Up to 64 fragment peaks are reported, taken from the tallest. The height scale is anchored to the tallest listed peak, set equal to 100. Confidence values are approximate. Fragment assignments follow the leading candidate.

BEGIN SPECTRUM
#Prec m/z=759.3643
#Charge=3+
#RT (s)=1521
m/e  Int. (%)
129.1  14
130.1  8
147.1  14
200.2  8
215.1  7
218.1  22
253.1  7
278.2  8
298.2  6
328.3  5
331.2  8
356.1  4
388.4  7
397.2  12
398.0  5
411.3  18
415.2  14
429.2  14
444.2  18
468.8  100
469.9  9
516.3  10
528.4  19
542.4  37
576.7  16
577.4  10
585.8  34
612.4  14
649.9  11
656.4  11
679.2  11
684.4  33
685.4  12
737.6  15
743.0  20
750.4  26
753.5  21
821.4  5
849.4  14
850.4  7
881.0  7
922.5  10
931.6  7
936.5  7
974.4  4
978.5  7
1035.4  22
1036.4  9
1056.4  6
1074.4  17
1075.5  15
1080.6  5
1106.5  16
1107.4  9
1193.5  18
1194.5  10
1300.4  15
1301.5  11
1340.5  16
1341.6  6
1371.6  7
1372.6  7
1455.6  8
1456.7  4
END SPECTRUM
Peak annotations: 147.1 -> y1 +K | 278.2 -> y2 +M | 415.2 -> y3 +H | 516.3 -> y4 +T | 679.2 -> y5 +Y | 849.4 -> y7 +GL | 978.5 -> y8 +E | 1035.4 -> y9 +G | 1106.5 -> y10 +A | 1193.5 -> y11 +S | 1340.5 -> y12 +F | 1455.6 -> y13 +D | 684.4 -> b6 | 821.4 -> b7 +H | 411.3 -> b7^2 | 936.5 -> b8 +D | 468.8 -> b8^2 | 542.4 -> b9^2 +F | 585.8 -> b10^2 +S | 649.9 -> b12^2 +AG | 743.0 -> b14^2 +EG | 931.6 -> b17^2 +LYT | 397.2 -> y3-H2O | 576.7 -> b10-H2O^2 | 612.4 -> b11-H2O^2 | 922.5 -> b17-H2O^2 | 1056.4 -> b19-H2O^2 | 129.1 -> a1 or y1-H2O | 753.5 -> p-H2O^3 | 685.4 -> b6 M+1 | 850.4 -> y7 M+1 | 1036.4 -> y9 M+1 | 1107.4 -> y10 M+1 | 1194.5 -> y11 M+1 | 1341.6 -> y12 M+1 | 1456.7 -> y13 M+1
Leading candidate: RQTLGQHDFSAGEGLYTHMK
Match confidence: secure, 99%
Modifications: none
Molecular formula: C98H150N30O31S
Precursor mass error: -4.1 ppm
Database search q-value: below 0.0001
Measured neutral mass: 2275.071 Da
Residues the ladder does not order: R1-Q6

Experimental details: Proteolytic enzyme: trypsin. Fragment spectra were generated by HCD and measured on Orbitrap Fusion. The fragment scans are low resolution (about ±0.5 m/z).